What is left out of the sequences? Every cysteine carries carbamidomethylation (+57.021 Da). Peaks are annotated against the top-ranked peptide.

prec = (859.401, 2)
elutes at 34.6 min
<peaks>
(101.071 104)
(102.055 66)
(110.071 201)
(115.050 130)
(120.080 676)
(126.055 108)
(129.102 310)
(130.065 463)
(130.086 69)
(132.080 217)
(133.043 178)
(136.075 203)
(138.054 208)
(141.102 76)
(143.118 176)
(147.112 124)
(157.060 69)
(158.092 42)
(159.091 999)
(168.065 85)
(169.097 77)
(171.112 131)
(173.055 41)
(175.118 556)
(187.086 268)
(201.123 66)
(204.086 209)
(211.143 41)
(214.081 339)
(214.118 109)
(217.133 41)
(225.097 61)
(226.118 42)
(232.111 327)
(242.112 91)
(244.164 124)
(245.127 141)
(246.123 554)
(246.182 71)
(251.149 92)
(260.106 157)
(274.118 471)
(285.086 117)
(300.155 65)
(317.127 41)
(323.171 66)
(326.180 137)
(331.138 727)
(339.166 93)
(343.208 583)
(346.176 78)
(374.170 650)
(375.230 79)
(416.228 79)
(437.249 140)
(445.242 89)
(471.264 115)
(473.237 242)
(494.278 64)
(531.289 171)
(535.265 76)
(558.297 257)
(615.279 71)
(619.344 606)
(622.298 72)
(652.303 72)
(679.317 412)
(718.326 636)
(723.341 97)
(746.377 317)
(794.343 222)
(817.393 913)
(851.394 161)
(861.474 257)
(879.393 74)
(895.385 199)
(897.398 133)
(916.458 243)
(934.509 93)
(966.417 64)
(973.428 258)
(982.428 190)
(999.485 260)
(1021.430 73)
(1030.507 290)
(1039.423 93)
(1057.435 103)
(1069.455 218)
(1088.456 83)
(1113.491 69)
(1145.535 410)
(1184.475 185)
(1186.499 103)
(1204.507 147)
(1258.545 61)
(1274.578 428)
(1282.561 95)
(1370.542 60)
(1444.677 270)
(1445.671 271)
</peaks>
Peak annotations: 175.118 is y1 +R, 343.208 is y3 +PA, 471.264 is y4 +Q, 558.297 is y5 +S, 718.326 is y6 +C, 817.393 is y7 +V, 916.458 is y8 +V, 1030.507 is y9 +N, 1145.535 is y10 +D, 1274.578 is y11 +E, 1444.677 is y13 +GL, 274.118 is b2 +SW, 331.138 is b3 +G, 158.092 is y1-NH3, 326.180 is y3-NH3, 246.123 is a2, 300.155 is internal GLE, 101.071 is imm. Q, 102.055 is imm. E, 133.043 is imm. C(cam), 159.091 is imm. W, 1445.671 is y13 13C
Candidate: SWGLEDNVVCSQPAR (99%)
Mods: only the fixed ones; Molecular formula: C72H112N22O25S; Monoisotopic mass: 1716.7890 Da; Intensity explained: 40%; Bonds covered: 12 of 14; Organism: Homo sapiens; Order not shown by the fragments: S1-W2, P13-A14

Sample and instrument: Sample source (organism): Homo sapiens. Sample conditions: run type: fraction series; strain: HCCLM3; material: cells; health: hepatocellular carcinoma; method: Q Exactive, data-dependent LC-MS/MS. The experiment used HCD for fragmentation.